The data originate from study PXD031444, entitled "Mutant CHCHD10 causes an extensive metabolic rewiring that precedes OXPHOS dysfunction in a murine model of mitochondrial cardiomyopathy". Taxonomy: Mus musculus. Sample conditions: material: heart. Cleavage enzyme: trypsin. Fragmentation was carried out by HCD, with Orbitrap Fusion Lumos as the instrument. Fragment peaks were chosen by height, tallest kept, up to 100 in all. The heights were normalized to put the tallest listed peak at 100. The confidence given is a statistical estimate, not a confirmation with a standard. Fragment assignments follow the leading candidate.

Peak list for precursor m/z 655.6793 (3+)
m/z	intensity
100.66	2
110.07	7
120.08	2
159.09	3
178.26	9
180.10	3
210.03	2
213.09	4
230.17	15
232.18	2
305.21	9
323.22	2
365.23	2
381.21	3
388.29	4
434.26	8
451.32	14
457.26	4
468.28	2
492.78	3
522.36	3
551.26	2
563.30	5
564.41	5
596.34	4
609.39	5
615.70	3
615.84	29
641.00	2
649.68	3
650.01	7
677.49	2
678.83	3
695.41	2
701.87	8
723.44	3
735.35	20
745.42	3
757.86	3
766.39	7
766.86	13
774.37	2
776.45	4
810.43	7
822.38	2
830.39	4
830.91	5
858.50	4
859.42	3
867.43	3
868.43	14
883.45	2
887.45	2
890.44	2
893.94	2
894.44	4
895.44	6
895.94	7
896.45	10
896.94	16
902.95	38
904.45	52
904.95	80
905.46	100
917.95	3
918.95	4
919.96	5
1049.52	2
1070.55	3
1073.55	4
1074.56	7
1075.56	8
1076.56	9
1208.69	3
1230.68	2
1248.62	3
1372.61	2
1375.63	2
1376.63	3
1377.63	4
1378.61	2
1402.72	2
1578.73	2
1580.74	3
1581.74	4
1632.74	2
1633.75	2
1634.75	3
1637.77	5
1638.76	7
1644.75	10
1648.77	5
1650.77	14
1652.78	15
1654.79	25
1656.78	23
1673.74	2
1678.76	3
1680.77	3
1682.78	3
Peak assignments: no assignments
Best match: unassigned
Precursor neutral mass: 1964.016 Da